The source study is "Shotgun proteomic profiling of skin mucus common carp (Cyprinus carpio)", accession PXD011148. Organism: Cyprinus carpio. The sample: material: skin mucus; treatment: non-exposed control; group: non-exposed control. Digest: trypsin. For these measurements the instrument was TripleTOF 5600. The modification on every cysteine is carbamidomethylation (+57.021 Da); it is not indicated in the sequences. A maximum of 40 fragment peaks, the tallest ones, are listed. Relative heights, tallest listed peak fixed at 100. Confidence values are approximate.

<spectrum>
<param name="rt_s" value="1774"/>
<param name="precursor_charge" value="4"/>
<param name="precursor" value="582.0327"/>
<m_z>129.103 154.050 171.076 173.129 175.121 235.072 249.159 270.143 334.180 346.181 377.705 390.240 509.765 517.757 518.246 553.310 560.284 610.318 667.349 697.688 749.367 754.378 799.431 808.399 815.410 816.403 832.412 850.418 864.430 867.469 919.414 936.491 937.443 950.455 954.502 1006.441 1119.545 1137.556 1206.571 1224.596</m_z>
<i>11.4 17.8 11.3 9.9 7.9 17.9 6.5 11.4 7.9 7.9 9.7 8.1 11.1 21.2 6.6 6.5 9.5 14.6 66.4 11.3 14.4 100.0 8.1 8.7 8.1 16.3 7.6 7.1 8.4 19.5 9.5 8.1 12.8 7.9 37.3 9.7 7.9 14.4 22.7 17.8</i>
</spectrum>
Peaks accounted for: y1 at 175.121, y4 at 553.310, y6 at 667.349, y6^2 at 334.180, y7 at 754.378, y8 at 867.469, y9 at 954.502, y20^3 at 697.688, y21^2 at 1119.545, b2 at 235.072, y9-H2O at 936.491, b2-CH4SO at 171.076
Potential peptides:
1) SM(ox)SSSSSRPFTSLSLSGGYSKR, probable
Modified residues: oxidation on M2; Calculated monoisotopic mass: 2324.1067 Da; Precursor mass error: -2.1 ppm; Explained intensity: 49%